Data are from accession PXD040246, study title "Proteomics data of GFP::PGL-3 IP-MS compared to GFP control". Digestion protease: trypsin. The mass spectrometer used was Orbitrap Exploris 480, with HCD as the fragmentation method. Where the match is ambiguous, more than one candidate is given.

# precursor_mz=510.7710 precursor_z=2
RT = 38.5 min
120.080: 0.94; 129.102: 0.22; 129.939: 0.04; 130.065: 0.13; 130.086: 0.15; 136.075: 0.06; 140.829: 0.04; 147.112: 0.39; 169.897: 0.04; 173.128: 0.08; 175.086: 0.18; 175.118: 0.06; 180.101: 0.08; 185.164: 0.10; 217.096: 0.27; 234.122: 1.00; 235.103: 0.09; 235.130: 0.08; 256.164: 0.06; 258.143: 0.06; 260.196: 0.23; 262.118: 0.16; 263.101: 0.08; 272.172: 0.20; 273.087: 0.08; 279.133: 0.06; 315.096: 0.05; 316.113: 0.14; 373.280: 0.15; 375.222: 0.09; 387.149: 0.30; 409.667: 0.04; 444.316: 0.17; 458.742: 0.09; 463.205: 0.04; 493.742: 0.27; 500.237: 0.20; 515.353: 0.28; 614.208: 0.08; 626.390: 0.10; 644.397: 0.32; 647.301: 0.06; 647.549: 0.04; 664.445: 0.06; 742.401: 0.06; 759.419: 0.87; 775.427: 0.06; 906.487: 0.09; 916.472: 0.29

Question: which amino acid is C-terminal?
The residue is lysine (K).

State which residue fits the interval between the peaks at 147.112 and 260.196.
The spacing of 113.084 matches leucine or isoleucine (L/I), whose residue mass is 113.084.

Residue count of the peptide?
Length: 9 residues.

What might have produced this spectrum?
NFDEAALLK - 0.99

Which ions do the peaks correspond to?
imm. F 120.080, y1-H2O 129.102, y1-NH3 130.086, y1 147.112, a2 234.122, int(AAL) 256.164, y2 260.196, b2 262.118, int(FD) 263.101, int(DEA) 316.113, y3 373.280, int(DEAA) 387.149, y4 444.316, y5 515.353, y6-H2O 626.390, y6 644.397, y7-NH3 742.401, y7 759.419, y8 906.487

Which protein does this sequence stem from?
Transport and Golgi organization protein 1 homolog (CELE_T22C1.6, Q22666), residues 4 to 12.

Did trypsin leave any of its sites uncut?
Zero.

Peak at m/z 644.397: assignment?
m/z 644.397 is identified as y6, representing the last 6 residues (EAALLK), charge 1+.

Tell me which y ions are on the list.
y1, y2, y3, y4, y5, y6, y7 and y8.